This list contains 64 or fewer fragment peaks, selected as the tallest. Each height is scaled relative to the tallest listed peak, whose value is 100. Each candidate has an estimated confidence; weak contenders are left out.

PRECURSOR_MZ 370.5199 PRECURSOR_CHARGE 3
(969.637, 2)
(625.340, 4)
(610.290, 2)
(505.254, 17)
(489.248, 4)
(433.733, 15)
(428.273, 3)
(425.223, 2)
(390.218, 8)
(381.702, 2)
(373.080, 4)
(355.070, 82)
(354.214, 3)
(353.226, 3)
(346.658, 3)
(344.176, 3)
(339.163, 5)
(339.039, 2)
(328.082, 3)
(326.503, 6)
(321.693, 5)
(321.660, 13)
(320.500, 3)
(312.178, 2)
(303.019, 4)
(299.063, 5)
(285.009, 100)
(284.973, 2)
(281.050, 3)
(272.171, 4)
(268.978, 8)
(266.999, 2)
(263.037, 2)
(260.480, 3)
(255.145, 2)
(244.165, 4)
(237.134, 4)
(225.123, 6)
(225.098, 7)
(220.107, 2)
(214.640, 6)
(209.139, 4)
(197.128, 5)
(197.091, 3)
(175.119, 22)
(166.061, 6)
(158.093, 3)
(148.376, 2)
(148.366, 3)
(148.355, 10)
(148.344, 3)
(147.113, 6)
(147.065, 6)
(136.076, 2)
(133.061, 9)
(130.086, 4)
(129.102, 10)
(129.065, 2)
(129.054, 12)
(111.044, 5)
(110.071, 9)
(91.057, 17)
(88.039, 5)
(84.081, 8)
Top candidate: DQSHVDRPR (0.99)
Molecular formula: C44H72N18O16
Monoisotopic mass: 1108.5374 Da
Mass error: +0.5 ppm
Bonds covered: 5 of 8
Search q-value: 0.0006
Precursor neutral mass: 1108.538 Da
Residues whose order the peaks leave open: D1-Q2, H4-D6
Fragment matches: {"88.04": "a1", "110.07": "imm H", "158.09": "y1-NH3", "175.12": "y1", "214.64": "y3++", "255.15": "y2-NH3", "260.48": "y6+++", "272.17": "y2", "381.70": "y6-NH3++", "390.22": "y6++", "425.22": "y7-NH3++", "428.27": "y3", "433.73": "y7++", "489.25": "y8-NH3++", "625.34": "y5-NH3"}

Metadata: Yeast (Saccharomyces cerevisiae) strains expressing HA-tagged Tom40 or a Tom40-18 variant were compared with a pdr5-deletion strain carrying the empty p426-ADH vector, four replicates each. The design likely probes proteins associated with the mitochondrial outer membrane translocase Tom40. Proteolysis: trypsin. Precursor fragmentation: HCD.